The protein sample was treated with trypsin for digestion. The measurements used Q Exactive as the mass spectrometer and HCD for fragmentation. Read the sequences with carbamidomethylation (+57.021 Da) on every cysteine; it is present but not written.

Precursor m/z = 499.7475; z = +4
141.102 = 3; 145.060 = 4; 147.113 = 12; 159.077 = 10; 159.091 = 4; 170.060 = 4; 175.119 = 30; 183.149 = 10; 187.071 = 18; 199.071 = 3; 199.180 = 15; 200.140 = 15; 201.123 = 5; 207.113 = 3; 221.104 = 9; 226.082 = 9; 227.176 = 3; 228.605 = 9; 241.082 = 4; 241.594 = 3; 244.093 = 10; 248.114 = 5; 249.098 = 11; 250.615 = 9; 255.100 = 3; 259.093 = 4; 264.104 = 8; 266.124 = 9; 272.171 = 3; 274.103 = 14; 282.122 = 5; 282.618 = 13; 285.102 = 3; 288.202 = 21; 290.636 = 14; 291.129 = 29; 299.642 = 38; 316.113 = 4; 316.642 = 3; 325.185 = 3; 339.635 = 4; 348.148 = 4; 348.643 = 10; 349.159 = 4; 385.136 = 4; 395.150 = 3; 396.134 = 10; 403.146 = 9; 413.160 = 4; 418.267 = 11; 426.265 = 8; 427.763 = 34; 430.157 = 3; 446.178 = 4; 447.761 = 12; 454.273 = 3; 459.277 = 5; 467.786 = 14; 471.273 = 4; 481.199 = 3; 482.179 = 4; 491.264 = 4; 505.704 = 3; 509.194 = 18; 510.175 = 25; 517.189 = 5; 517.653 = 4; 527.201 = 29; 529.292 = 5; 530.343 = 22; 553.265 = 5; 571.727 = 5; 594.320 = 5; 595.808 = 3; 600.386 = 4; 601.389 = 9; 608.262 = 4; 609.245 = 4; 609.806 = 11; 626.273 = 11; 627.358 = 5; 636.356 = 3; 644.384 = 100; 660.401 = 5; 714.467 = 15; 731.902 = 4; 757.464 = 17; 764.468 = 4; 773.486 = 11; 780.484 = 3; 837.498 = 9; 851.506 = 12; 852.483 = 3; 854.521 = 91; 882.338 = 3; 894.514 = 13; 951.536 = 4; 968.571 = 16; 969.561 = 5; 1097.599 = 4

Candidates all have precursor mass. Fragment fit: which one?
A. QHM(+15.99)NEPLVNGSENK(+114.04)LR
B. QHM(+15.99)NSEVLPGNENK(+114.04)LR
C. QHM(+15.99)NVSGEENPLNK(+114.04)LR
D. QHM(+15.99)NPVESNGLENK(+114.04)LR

Answer: C, QHM(+15.99)NVSGEENPLNK(+114.04)LR.

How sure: 0.99
Labelled peaks: 644.384 = y4, 854.521 = y6, 427.763 = y6^2, 175.119 = y1, 527.201 = b4, 510.175 = b4-NH3, 530.343 = y3, 288.202 = y2, 187.071 = internal GE, 509.194 = b4-H2O, 757.464 = y5, 968.571 = y7, 274.103 = internal SGE, 249.098 = b2-NH3, 626.273 = b5, 244.093 = internal EN, 159.077 = internal GE-CO, 348.643 = b6-NH3^2, 396.134 = b3-NH3, 226.082 = internal EN-H2O, 403.146 = internal SGEE, 266.124 = b2, 837.498 = y6-NH3, 264.104 = b4^2, 248.114 = b2-H2O, 627.358 = y4-NH3, 571.727 = b10^2, 951.536 = y7-NH3, 145.060 = internal SG, 1097.599 = y8, 348.148 = b6-H2O^2, 241.082 = internal EE-H2O, 259.093 = internal EE, 316.113 = internal GEE, 413.160 = b3, 609.245 = b5-NH3, 608.262 = b5-H2O, 349.159 = b3-CH4SO, 430.157 = internal GEEN, 285.102 = internal HM(+15.99), 395.150 = b3-H2O, 882.338 = b8-NH3, 325.185 = internal NPL, 255.100 = b4-H2O^2, 505.704 = b9-H2O^2